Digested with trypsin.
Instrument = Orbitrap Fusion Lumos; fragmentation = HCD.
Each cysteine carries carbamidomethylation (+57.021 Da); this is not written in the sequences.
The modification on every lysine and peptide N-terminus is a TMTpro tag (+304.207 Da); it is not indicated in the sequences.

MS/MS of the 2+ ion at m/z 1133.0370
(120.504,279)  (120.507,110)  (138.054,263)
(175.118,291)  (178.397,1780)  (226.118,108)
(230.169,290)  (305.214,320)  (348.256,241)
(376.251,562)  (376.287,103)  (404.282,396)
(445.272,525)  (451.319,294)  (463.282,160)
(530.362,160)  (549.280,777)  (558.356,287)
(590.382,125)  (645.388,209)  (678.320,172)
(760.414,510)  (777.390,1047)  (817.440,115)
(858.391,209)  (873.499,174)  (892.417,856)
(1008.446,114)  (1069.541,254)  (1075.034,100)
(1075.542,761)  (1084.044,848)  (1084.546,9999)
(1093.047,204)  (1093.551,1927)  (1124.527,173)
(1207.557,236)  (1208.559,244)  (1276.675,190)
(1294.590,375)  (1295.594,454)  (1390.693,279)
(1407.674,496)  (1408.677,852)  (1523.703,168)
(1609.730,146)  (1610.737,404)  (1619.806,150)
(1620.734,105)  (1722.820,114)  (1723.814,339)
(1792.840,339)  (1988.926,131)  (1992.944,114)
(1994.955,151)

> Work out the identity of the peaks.
175.118 is y1 | 305.214 is tag ion | 348.256 is a1 | 376.251 is b1 | 445.272 is b2-H3PO4 | 549.280 is y5 | 558.356 is b3-H3PO4 | 645.388 is b4-H3PO4 | 678.320 is y6 | 760.414 is b5-H3PO4 | 777.390 is y7 | 858.391 is b5 | 873.499 is b6-H3PO4 | 892.417 is y8 | 1084.044 is parent-H3PO4²⁺ | 1124.527 is parent-NH3²⁺ | 1207.557 is y11 | 1208.559 is y11+i | 1294.590 is y12 | 1295.594 is y12+i | 1390.693 is b11-H3PO4 | 1407.674 is y13 | 1609.730 is y15 | 1722.820 is y16

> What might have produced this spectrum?
AS[+79.9663]LSDLSSLDDVEGMSVR [98%]

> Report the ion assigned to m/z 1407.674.
mz=1407.674; ion=y13; description=the last 13 residues (LSSLDDVEGMSVR), charge 1+

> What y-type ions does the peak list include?
y1, y5, y6, y7, y8, y11, y12, y13, y15 and y16.